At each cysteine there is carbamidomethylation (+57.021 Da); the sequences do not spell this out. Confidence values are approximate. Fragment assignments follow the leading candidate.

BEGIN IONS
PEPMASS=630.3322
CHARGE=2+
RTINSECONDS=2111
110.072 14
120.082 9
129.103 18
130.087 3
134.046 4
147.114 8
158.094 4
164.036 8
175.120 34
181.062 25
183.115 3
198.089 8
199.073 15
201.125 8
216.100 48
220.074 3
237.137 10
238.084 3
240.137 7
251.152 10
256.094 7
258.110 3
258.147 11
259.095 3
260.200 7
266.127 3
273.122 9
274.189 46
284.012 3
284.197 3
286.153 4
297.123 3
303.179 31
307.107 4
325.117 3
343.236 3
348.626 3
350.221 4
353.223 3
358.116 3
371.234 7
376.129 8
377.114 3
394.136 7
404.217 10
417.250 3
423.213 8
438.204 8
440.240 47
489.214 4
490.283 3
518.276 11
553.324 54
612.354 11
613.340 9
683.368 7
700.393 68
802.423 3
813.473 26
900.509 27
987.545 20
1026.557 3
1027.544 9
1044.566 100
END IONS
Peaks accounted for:
110.072  imm(H)
120.082  imm(F)
158.094  y1-NH3
175.120  y1
183.115  internal SL-H2O
198.089  b2-H2O
199.073  b2-NH3
201.125  internal SL
216.100  b2
251.152  internal LH
256.094  b3-NH3
266.127  internal HQ
273.122  b3
286.153  y2-NH3
303.179  y2
423.213  y3-NH3
440.240  y3
553.324  y4
683.368  y5-NH3
700.393  y5
802.423  b8-H2O
813.473  y6
900.509  y7
987.545  y8
1026.557  y9-H2O
1027.544  y9-NH3
1044.566  y9
Top candidate: SQGSSLFLHQR, probability 99%
Mods: none | Formula: C54H86N18O17 | Theoretical neutral mass: 1258.6418 Da | Matched intensity: 68% | Observed mass: 1258.650 Da | Order taken from the database: S1-Q2

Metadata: Biological source: Homo sapiens. Spectra were acquired by HCD fragmentation.